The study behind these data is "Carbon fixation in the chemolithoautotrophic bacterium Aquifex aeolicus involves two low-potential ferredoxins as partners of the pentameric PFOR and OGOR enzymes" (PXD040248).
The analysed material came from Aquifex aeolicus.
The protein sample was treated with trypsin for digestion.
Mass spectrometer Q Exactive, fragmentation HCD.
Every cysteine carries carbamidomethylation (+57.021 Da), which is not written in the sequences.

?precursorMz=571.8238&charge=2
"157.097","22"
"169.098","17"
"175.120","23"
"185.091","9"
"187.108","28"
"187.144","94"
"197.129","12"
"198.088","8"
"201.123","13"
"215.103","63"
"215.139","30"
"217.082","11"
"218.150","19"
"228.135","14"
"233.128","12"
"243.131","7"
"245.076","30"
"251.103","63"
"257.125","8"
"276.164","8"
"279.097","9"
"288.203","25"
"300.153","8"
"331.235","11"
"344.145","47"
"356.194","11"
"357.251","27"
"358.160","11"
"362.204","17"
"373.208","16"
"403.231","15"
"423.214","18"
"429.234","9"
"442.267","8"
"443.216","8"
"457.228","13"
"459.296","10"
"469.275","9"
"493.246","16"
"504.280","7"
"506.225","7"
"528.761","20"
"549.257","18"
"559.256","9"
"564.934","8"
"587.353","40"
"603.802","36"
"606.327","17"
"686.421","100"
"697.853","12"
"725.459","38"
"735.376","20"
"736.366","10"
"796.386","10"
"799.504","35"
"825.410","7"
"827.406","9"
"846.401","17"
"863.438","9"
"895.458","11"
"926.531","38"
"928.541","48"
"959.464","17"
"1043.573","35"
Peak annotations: 686.421 [y6], 215.103 [b2], 928.541 [y8], 344.145 [b3], 587.353 [y5], 799.504 [y7], 1043.573 [y9], 187.108 [a2], 218.150 [y2], 201.123 [y2-NH3], 457.228 [b4], 358.160 [int DEI], 331.235 [y3], 356.194 [int VQQ], 459.296 [y4], 429.234 [a4], 469.275 [int IVQQ], 442.267 [y4-NH3]
First choice: VDEIVQQIAK - 99%
Modified residues: none
Elemental formula: C50H87N13O17
Share of listed intensity explained: 37%
Cleavages seen: 8 of 9
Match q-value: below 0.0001
From protein: SurA N-terminal domain-containing protein (aq_1694, O67599)
Protein's organism: Aquifex aeolicus